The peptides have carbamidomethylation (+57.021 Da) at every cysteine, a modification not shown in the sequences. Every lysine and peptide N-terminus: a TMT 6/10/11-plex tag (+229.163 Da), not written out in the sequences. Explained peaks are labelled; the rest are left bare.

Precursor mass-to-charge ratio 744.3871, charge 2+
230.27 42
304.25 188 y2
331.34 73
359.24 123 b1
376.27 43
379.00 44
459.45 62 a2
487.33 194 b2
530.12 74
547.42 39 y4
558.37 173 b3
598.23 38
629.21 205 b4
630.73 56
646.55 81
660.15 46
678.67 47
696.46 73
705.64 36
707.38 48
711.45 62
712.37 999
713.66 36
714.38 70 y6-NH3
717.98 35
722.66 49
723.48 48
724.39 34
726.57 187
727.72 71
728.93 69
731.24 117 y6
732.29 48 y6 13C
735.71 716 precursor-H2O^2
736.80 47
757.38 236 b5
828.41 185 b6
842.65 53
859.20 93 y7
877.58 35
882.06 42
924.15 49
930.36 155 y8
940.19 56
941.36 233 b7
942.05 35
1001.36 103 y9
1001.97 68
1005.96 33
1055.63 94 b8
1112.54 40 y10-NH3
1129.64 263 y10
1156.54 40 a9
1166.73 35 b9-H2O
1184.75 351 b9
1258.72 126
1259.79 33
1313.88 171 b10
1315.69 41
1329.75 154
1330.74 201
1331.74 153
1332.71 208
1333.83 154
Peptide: EQAAQALNEER
How sure: 99%
Modified residues: only the fixed ones; Molecular formula: C58[13C]4H103N18[15N]O23; Mass error: +1.2 ppm; Intensity explained: 51%; Bonds covered: 10 of 10; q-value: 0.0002; Source protein: Uncharacterized protein (PAPYR_629, A0ABQ8UZ27); Organism: Paratrimastix pyriformis; Neutral mass: 1486.760 Da; Residues the ladder does not order: none

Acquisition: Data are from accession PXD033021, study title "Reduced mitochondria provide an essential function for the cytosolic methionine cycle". Organism of origin: Paratrimastix pyriformis. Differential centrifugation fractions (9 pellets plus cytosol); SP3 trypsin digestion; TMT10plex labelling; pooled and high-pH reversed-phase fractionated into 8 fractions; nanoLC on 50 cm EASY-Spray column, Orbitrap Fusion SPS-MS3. Sample details: material: cells; tmt channels: differential centrifugation subcellular fractions (LOPIT). For digestion, trypsin was used. Fragment spectra were generated by CID and measured on Orbitrap Fusion. The fragment scans are low resolution (about ±0.5 m/z).